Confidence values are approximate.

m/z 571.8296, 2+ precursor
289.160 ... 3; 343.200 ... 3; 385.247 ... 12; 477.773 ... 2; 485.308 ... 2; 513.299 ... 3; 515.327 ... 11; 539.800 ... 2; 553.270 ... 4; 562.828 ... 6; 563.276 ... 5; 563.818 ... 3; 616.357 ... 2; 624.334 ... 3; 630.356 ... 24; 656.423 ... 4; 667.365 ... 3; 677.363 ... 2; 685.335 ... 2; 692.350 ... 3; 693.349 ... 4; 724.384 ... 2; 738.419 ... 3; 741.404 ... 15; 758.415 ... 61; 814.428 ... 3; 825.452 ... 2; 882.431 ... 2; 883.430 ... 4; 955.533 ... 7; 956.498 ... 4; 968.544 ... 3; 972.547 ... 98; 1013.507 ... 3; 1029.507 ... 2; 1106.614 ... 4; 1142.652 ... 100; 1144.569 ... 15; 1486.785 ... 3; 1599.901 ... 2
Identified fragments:
- 289.160: y2 +NR
- 515.327: y4 +LI
- 630.356: y5 +D
- 758.415: y6 +Q
- 972.547: y7 +K[hydroxyisobutyryl]
- 385.247: b3 +GIK[hydroxyisobutyryl]
- 513.299: b4 +Q
- 741.404: b6 +DL
- 968.544: b8 +IN
- 955.533: y7-NH3
- 477.773: y7-H2O++
- 724.384: b6-NH3
- 485.308: a4
- 562.828: precursor-H2O++
- 1142.652: precursor
- 343.200: int. K[hydroxyisobutyryl]Q
Possible sequences:
* GIK[hydroxyisobutyryl]QDLINR (prob. 90%)
Modified residues: hydroxyisobutyrylation on K3
Formula: C49H87N15O16
Monoisotopic mass: 1141.6455 Da
Share of listed intensity explained: 81%
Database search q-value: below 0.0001
From protein: SAP domain-containing ribonucleoprotein (Sarnp, Q9D1J3)
Location: 29-37
Order not fixed by the main ion series: G1-I2

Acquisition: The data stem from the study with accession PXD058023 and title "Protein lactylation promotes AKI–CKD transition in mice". The sample was prepared from Mus musculus. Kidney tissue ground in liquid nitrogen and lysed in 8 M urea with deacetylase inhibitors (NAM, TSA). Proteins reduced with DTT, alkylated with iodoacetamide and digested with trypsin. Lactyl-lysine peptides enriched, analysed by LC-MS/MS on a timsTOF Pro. The sample: material: kidney. Digested with trypsin. MS/MS acquired on timsTOF Pro. Fragments with a clear isotope pattern were recalculated as singly charged ions.